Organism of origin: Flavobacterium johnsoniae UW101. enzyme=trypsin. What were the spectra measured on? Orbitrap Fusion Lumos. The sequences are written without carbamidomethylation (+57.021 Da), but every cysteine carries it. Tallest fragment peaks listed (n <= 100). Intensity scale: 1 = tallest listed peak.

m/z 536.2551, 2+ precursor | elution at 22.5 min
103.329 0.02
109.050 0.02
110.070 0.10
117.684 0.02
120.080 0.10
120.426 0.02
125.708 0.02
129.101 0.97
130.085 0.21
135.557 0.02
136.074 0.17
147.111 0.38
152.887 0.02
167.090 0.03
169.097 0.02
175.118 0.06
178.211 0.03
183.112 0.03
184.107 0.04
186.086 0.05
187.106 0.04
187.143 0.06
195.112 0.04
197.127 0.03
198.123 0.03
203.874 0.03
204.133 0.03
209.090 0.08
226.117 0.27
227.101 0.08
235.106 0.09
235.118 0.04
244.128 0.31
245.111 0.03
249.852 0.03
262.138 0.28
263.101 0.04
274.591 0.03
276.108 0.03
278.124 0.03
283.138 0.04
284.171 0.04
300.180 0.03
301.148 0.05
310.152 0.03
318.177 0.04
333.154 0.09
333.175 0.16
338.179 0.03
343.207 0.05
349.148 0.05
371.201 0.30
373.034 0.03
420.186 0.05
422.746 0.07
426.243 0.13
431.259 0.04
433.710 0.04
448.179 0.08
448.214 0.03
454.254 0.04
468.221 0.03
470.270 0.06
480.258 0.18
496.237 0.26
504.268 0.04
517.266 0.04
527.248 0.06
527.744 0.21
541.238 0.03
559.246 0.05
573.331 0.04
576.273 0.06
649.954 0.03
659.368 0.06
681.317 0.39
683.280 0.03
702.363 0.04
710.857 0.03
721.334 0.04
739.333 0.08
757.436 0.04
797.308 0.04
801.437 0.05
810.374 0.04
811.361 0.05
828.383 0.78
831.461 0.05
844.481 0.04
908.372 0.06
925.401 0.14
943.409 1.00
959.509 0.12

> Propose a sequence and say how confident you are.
{"KDFGQYADK": "high"}

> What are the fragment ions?
  120.080 imm. F
  129.101 y1-18
  130.085 y1-17
  136.074 imm. Y
  147.111 y1
  186.086 int GQ
  226.117 b2-18
  227.101 b2-17
  235.106 int YA
  244.128 b2
  245.111 y2-17
  262.138 y2
  263.101 int DF
  333.154 int FGQ
  333.175 y3
  349.148 int GQY
  420.186 int GQYA
  448.179 int DFGQ
  448.214 b4
  496.237 y4
  527.248 precursor-18^2
  527.744 precursor-17^2
  559.246 b5-17
  576.273 b5
  681.317 y6
  739.333 b6
  810.374 b7
  811.361 y7-17
  828.383 y7
  908.372 b8-17
  925.401 b8
  943.409 y8

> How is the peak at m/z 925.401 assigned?
At m/z 925.401: b8, corresponding to the first 8 residues (KDFGQYAD), charge 1+.